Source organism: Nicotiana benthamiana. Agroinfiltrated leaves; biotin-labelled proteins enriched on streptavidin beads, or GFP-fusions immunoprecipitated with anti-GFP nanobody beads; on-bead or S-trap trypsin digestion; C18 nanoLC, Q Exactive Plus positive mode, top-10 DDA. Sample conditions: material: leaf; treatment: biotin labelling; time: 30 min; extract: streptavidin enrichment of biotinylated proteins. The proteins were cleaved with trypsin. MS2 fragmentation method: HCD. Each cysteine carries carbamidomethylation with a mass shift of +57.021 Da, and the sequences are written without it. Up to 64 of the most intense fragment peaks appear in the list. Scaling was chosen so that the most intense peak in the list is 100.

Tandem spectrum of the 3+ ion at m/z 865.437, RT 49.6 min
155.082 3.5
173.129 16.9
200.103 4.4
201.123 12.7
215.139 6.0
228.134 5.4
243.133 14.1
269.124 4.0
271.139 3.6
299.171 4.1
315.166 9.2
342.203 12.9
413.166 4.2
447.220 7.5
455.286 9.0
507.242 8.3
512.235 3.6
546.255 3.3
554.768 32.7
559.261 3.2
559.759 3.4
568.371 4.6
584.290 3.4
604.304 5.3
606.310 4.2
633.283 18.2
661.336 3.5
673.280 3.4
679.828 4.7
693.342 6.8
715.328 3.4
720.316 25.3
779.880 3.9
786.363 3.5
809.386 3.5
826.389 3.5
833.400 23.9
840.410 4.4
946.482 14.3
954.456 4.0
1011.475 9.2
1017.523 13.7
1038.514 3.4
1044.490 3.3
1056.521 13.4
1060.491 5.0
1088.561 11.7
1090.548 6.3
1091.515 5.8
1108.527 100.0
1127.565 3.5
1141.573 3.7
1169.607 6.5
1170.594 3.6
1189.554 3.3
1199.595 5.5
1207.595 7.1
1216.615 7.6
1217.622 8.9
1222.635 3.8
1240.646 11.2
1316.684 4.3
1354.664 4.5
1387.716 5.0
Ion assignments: nothing assigned
Candidates, best first: no reliable match
Measured neutral mass: 2593.289 Da